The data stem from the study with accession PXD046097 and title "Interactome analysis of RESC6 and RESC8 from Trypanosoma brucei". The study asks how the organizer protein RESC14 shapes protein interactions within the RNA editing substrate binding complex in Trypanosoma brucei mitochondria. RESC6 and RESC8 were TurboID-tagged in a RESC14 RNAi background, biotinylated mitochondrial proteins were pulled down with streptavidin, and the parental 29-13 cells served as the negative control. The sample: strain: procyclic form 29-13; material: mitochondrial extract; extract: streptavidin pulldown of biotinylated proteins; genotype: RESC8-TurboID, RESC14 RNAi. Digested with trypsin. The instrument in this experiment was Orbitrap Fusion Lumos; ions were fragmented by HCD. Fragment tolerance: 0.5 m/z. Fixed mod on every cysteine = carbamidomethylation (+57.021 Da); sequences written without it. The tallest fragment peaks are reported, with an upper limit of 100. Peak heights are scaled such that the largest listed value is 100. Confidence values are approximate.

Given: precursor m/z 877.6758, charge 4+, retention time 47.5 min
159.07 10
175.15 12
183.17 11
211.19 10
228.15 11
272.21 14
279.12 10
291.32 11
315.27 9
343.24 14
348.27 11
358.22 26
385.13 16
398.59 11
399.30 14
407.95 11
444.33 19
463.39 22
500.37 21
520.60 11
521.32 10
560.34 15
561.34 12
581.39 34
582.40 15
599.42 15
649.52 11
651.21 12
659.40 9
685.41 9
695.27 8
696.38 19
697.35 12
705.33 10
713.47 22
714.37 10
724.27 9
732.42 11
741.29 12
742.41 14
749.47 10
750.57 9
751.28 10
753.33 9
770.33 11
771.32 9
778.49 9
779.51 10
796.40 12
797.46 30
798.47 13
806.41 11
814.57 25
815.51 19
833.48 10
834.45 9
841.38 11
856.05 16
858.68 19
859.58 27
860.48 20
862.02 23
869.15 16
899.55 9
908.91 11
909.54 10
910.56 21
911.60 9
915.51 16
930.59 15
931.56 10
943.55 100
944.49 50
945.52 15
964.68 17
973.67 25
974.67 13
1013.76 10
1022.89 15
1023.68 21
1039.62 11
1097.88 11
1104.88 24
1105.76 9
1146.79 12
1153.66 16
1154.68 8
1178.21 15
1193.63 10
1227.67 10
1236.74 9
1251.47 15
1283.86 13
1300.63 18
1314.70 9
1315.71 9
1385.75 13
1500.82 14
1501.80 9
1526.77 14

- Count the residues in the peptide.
  Its length is 31 residues.

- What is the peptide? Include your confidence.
  #1 RLDDVNTEPLM[Oxidation]YVETSKDASSTELTDHTAPR 0.99

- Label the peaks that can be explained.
  175.15 [y1], 272.21 [y2], 343.24 [y3], 407.95 [b7^2], 444.33 [y4], 500.37 [b4], 581.39 [y5], 599.42 [b5], 685.41 [a6], 696.38 [y6], 713.47 [b6], 714.37 [b6 M+1], 732.42 [b12^2 or b19^3], 797.46 [y7], 798.47 [y7 M+1], 814.57 [b7], 858.68 [y16^2], 908.91 [y17^2], 910.56 [y8], 911.60 [y8 M+1], 915.51 [a8], 943.55 [b8], 944.49 [b8 M+1], 973.67 [y18^2], 1039.62 [y9], 1097.88 [b19^2], 1104.88 [y20^2], 1153.66 [b10], 1154.68 [b10 M+1], 1178.21 [y21^2], 1227.67 [y11], 1300.63 [b11], 1314.70 [y12], 1315.71 [y12 M+1], 1385.75 [y13], 1500.82 [y14], 1501.80 [y14 M+1]

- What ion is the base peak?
  m/z 943.55 represents b8, namely the first 8 residues (RLDDVNTE), charge 1+.

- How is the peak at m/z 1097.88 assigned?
  Ion: b19^2. m/z: 1097.88. Corresponds to the first 19 residues (RLDDVNTEPLMYVETSKDA), charge 2+.

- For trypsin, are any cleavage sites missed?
  Number missed: 2, directly after R1 and K17.